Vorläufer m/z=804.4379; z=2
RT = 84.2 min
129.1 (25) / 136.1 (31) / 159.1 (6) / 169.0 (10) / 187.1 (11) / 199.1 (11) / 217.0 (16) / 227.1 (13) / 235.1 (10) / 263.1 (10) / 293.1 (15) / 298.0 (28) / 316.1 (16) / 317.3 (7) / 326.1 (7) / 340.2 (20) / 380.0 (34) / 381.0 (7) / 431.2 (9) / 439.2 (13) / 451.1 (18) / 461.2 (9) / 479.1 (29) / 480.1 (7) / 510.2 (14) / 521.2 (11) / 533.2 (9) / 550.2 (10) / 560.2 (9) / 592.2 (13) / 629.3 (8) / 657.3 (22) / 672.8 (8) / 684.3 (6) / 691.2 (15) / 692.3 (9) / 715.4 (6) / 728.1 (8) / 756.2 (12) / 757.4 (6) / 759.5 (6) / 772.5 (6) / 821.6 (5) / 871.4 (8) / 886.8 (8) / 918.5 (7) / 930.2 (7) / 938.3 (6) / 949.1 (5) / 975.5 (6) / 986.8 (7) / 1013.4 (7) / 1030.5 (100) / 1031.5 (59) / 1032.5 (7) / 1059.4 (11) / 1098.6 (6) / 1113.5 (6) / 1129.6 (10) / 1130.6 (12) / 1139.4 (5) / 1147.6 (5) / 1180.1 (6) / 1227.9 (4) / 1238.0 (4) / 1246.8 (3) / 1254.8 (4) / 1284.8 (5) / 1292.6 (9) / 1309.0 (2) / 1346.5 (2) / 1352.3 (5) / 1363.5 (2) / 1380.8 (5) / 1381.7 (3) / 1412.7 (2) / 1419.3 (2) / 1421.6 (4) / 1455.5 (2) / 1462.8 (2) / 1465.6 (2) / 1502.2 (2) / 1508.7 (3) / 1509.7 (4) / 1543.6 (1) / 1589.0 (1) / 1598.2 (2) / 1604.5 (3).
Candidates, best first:
  VSEYVPEIVAFVQK 0.99
Modifications: none | Formula: C76H118N16O22 | Theoretical neutral mass: 1606.8607 Da | Error: +0.4 ppm | Share of listed intensity explained: 48% | Cleavages seen: 8 of 13 | Observed mass: 1606.861 Da
Peaks accounted for: 136.1: Imm-Y, 159.1: a2, 169.0: b2-H2O, 187.1: b2, 298.0: b3-H2O, 316.1: b3, 451.1: a4, 461.2: b4-H2O, 479.1: b4, 480.1: b4 iso1, 521.2: y4, 550.2: a5, 560.2: b5-H2O, 592.2: y5, 657.3: b6-H2O, 691.2: y6, 1030.5: y9, 1031.5: y9 iso1, 1059.4: a10, 1129.6: y10, 1292.6: y11, 1421.6: y12, 1508.7: y13

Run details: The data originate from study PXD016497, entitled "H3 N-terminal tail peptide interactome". Sample origin: Xenopus laevis. Conditions of this sample: material: egg extract; extract: biotinylated H3.3 N-terminal tail peptide pull-down, streptavidin beads. Enzymatic digestion was performed using trypsin. Measured on Orbitrap Fusion (HCD). Fragment masses are of low resolution, good to about 0.5 m/z.